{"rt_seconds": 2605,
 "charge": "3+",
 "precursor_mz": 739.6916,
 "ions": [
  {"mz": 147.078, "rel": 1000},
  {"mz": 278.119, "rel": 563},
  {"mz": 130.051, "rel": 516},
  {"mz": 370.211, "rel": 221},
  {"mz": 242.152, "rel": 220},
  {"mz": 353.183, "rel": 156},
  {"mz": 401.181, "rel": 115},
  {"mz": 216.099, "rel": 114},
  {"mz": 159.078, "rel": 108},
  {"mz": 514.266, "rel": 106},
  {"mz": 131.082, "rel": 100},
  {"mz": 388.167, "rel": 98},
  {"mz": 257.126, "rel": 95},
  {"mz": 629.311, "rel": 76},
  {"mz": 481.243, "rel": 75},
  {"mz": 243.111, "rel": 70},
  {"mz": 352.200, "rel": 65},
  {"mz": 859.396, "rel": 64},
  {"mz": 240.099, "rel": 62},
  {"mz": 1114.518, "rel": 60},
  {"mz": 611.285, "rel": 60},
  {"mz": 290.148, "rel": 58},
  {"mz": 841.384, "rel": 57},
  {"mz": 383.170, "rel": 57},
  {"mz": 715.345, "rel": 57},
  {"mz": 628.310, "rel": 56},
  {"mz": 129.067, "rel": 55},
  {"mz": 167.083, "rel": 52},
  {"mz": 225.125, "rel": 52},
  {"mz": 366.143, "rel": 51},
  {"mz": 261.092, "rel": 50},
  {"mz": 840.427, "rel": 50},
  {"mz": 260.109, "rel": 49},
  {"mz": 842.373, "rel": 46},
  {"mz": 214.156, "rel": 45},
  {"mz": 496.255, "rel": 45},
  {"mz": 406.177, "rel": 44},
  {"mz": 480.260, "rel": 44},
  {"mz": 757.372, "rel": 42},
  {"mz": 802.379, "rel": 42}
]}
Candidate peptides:
  SAGGQLNSSGPSASQLQQLQMQ, 0.99
PTMs: none | Mass error: +1.7 ppm | Cleavages seen: 12 of 21 | Measured neutral mass: 2216.053 Da | Peptide ends: one end was not made by the enzyme | Residues whose order the peaks leave open: S1-A2, G4-Q5, P11-A13, S14-L19
Explained peaks: y1-H2O (129.067), y1-NH3 (130.051), a2 (131.082), y1 (147.078), b2 (159.078), internal QL-CO (214.156), b3 (216.099), internal QL (242.152), internal GGQ (243.111), internal QQ (257.126), y2-H2O (260.109), y2-NH3 (261.092), y2 (278.119), internal QLQ (370.211), b5-H2O (383.170), y3-H2O (388.167), b5 (401.181), y3 (406.177), b6-H2O (496.255), b6 (514.266), b7-NH3 (611.285), b7 (628.310), b8 (715.345), b9 (802.379), b10-H2O (841.384), b10-NH3 (842.373), b10 (859.396), b13 (1114.518)

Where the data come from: Digested with trypsin. Instrument: Orbitrap Exploris 480; fragmentation: HCD.